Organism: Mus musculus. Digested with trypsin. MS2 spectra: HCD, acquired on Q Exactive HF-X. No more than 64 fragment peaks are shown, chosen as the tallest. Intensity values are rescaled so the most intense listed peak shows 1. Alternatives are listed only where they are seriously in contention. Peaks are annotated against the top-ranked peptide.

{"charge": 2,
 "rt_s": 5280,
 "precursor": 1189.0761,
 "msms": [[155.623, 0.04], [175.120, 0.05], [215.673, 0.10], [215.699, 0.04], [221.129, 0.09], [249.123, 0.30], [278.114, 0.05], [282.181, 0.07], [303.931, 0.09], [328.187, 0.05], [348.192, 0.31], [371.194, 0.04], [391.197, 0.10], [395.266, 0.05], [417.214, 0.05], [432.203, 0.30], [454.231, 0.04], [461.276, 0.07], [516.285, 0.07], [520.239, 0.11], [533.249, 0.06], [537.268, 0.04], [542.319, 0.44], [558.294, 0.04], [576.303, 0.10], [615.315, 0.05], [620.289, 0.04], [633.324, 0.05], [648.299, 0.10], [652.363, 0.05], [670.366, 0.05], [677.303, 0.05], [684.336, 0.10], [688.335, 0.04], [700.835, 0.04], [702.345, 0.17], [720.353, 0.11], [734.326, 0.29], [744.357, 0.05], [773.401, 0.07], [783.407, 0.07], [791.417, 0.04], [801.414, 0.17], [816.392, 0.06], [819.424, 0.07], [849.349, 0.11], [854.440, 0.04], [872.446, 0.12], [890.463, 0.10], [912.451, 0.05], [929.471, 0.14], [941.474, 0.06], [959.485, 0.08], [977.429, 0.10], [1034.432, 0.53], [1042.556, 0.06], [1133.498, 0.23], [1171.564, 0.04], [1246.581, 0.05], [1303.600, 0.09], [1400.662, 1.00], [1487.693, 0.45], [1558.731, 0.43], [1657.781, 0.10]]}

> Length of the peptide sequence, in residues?
Residue count: 25.

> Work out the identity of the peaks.
* 175.120 = y1
* 432.203 = y3
* 533.249 = y4
* 620.289 = y5
* 677.303 = y6
* 734.326 = y7
* 849.349 = y8
* 1034.432 = y11
* 1133.498 = y12
* 1246.581 = y13
* 1303.600 = y14
* 1400.662 = y15
* 700.835 = y15²⁺
* 1487.693 = y16
* 744.357 = y16²⁺
* 1558.731 = y17
* 1657.781 = y18
* 249.123 = b2
* 348.192 = b3
* 461.276 = b4
* 576.303 = b5
* 633.324 = b6
* 720.353 = b7
* 819.424 = b8
* 890.463 = b9
* 558.294 = b5-H2O
* 615.315 = b6-H2O
* 702.345 = b7-H2O
* 801.414 = b8-H2O
* 872.446 = b9-H2O
* 959.485 = b10-H2O
* 221.129 = a2
* 328.187 = int(VLD)

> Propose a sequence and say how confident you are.
TFVLDGSVASPGLVGGADGGSTPC[Carbamidomethyl]R
Estimated confidence: very strong, 99%